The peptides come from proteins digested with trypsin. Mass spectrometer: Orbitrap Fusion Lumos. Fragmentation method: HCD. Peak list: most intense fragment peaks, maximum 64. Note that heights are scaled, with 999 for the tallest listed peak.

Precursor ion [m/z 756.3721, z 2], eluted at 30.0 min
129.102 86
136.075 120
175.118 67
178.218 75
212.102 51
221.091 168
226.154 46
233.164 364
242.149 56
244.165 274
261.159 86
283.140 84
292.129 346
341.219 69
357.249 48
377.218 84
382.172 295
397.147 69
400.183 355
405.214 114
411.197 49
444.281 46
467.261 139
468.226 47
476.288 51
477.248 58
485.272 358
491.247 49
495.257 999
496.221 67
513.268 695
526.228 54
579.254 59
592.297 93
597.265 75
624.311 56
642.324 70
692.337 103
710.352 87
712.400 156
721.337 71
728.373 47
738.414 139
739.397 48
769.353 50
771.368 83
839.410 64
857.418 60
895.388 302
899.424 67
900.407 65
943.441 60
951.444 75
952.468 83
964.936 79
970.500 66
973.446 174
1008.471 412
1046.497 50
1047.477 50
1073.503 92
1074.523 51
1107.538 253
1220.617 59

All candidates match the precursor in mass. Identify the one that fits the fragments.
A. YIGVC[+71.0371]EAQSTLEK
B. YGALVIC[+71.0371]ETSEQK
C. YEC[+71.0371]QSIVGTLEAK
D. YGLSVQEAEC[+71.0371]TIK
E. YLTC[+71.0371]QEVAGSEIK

Final answer: B, YGALVIC[+71.0371]ETSEQK. Matched b and y ions: 0 for A, 10 for B, 0 for C, 1 for D and 0 for E.

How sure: 90%
Ion assignments:
m/z 491.247: y4
m/z 592.297: y5
m/z 721.337: y6
m/z 895.388: y7
m/z 1008.471: y8
m/z 1107.538: y9
m/z 1220.617: y10
m/z 221.091: b2
m/z 292.129: b3
m/z 405.214: b4
m/z 129.102: y1-18
m/z 496.221: y8-17^2+
m/z 377.218: a4
m/z 242.149: int GAL
m/z 341.219: int GALV
m/z 136.075: imm Y